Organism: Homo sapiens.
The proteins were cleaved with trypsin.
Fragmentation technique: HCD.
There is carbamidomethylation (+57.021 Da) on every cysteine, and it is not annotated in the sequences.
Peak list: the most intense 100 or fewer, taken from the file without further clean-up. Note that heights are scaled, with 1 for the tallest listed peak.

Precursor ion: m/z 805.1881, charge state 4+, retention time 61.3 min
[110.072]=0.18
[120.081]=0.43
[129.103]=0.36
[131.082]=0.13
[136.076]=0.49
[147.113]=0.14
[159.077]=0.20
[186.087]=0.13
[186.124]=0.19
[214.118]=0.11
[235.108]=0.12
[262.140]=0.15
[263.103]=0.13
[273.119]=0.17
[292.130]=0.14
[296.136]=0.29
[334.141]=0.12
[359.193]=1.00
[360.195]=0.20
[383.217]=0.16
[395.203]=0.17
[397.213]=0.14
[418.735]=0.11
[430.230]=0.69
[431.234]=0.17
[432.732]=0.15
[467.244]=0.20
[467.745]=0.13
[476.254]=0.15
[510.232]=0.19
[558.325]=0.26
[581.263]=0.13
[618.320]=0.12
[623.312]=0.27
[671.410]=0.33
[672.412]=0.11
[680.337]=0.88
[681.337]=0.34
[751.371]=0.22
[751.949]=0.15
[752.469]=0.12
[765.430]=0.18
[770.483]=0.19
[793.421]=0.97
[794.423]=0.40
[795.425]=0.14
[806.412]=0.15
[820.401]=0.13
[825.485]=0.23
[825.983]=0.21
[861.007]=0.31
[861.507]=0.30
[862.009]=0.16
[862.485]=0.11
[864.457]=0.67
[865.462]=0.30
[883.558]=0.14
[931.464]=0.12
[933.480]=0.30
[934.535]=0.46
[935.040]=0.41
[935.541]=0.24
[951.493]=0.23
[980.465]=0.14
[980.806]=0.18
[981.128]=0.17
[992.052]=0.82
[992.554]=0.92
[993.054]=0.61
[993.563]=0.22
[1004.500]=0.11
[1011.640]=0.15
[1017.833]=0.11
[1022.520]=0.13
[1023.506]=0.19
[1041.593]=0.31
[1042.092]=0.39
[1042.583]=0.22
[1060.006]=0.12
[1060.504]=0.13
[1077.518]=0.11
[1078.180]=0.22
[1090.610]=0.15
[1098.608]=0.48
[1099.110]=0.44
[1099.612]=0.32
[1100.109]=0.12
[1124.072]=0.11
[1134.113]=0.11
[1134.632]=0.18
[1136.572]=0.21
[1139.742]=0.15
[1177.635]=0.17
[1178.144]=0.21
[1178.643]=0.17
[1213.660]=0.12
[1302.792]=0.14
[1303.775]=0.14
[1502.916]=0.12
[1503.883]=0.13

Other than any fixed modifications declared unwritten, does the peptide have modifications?
Negative.

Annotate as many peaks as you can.
y1 +K = 147.113, y2 +D = 262.140, y3 +P = 359.193, y4 +A = 430.230, y5 +K = 558.325, y6 +L = 671.410, y7 +V = 770.483, y8 +L = 883.558, y11 +YKQ = 1302.792, y13²⁺ +SL = 751.949, y14²⁺ +F = 825.485, y15²⁺ +A = 861.007, y16²⁺ +F = 934.535, y17²⁺ +D = 992.052, y18²⁺ +V = 1041.593, y19²⁺ +N = 1098.608, y20²⁺ +A = 1134.113, y21²⁺ +S = 1177.635, b2 +GT = 159.077, b3 +H = 296.136, b4 +V = 395.203, b5 +D = 510.232, b6 +L = 623.312, b7 +G = 680.337, b8 +L = 793.421, b8²⁺ = 397.213, b9 +A = 864.457, b9²⁺ = 432.732, b10 +S = 951.493, b10²⁺ = 476.254, b11 +A = 1022.520, b12 +N = 1136.572, b13²⁺ +V = 618.320, y1-H2O = 129.103, y7-H2O = 752.469, b10-H2O = 933.480, b10-H2O²⁺ = 467.244, a2 = 131.082, a8 = 765.430, AN internal = 186.087, NV-CO internal = 186.124, NV internal = 214.118, FS internal = 235.108, DF internal = 263.103, SAN internal = 273.119, DFA internal = 334.141, Imm-H = 110.072, Imm-F = 120.081, Imm-Y = 136.076, y3 isotope = 360.195, y4 isotope = 431.234, b10-H2O²⁺ isotope = 467.745, y6 isotope = 672.412, b7 isotope = 681.337, b8 isotope = 794.423, b8 2nd isotope = 795.425, y14²⁺ isotope = 825.983, y15²⁺ isotope = 861.507, y15²⁺ 2nd isotope = 862.009, b9 isotope = 865.462, y16²⁺ isotope = 935.040, y16²⁺ 2nd isotope = 935.541, y17²⁺ isotope = 992.554, y17²⁺ 2nd isotope = 993.054, y17²⁺ 3rd isotope = 993.563, y18²⁺ isotope = 1042.092, y19²⁺ isotope = 1099.110, y19²⁺ 2nd isotope = 1099.612, y19²⁺ 3rd isotope = 1100.109, y21²⁺ isotope = 1178.144, y21²⁺ 2nd isotope = 1178.643

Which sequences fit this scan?
GTHVDLGLASANVDFAFSLYKQLVLKAPDK (high, 99%)

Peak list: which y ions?
y1, y2, y3, y4, y5, y6, y7, y8, y11, y13, y14, y15, y16, y17, y18, y19, y20 and y21.

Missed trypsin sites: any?
2 skipped, after K21 and K26.

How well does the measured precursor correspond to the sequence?
That is an error of +1.6 ppm, since the calculated m/z is 805.1869.

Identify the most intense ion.
m/z 359.193 is identified as y3, representing the last 3 residues (PDK), charge 1+.